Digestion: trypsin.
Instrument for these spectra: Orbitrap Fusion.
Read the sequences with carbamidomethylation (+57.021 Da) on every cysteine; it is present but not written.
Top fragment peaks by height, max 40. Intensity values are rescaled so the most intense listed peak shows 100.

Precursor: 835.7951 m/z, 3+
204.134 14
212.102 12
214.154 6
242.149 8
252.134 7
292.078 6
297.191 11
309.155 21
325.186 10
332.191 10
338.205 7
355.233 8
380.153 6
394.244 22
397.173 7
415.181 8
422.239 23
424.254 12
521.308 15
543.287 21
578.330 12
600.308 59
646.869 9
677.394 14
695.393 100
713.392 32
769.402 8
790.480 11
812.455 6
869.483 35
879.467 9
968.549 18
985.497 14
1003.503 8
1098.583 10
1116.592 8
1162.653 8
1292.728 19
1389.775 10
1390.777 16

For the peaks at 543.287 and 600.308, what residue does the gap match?
The interval measures 57.021 and matches glycine (G), residue mass 57.021.

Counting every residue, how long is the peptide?
26 residues in total.

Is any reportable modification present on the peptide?
No, there is none to report.

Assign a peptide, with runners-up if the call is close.
QLIEGLDFSLPPGGIVGVIGPNGAGK - almost certain, 99%

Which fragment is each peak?
y16^2: 695.393
y7: 600.308
y10: 869.483
y8: 713.392
int. PPGGI: 422.239
int. PPGG: 309.155
y6: 543.287
y15: 1292.728
y11: 968.549
y16 13C: 1390.777
int. PPGGIV: 521.308
b9-18: 985.497
y2: 204.134
int. PGGIV: 424.254
int. PN: 212.102
y16: 1389.775
y4: 332.191
b10-18: 1098.583
int. PGGI: 325.186
y15^2: 646.869
b9: 1003.503
b3: 355.233
b7: 769.402
b2: 242.149
b10: 1116.592
int. EGLD: 415.181
int. PPG: 252.134
b3-17: 338.205
y9: 812.455
a2: 214.154

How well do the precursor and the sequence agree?
Error -0.2 ppm vs. calculated m/z 835.7952.

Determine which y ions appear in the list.
y2, y4, y6, y7, y8, y9, y10, y11, y15 and y16.